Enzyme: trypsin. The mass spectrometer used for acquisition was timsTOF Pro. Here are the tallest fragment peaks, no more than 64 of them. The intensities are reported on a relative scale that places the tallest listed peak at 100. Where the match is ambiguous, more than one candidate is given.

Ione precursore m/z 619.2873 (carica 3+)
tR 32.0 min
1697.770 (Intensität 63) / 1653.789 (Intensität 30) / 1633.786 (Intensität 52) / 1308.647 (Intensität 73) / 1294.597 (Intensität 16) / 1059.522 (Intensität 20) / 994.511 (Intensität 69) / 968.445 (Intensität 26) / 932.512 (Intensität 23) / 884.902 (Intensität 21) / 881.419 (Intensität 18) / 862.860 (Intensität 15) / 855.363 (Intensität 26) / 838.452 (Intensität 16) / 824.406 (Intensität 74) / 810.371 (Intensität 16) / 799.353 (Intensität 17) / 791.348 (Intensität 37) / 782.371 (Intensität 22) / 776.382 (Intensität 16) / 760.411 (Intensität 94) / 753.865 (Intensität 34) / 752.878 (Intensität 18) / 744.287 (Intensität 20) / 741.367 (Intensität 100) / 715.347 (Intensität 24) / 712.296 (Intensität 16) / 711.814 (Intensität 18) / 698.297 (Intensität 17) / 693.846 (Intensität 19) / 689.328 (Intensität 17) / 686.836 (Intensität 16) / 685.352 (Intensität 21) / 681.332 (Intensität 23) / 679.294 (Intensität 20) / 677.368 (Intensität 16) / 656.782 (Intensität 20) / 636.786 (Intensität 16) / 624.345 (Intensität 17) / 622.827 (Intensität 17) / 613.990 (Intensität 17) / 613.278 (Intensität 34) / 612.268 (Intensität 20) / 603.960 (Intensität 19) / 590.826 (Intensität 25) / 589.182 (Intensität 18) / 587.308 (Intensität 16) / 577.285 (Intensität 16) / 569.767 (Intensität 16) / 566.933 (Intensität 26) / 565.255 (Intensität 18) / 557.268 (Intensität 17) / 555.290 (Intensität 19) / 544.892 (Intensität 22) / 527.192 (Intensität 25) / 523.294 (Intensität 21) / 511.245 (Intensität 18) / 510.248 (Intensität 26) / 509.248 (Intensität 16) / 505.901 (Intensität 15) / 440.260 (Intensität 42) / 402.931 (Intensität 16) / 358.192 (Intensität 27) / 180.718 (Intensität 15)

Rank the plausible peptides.
SAEMEHLGIM(ox)GPM(ox)VHGK - 99%

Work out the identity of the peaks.
741.37 (y7), 824.41 (y8-64), 1308.65 (y12), 994.51 (y10-64), 1697.77 (y15), 440.26 (y4), 613.28 (prec-18^3), 968.45 (b9), 855.36 (b8), 527.19 (int. EMEH), 884.90 (y16^2), 523.29 (y5-64), 677.37 (y7-64)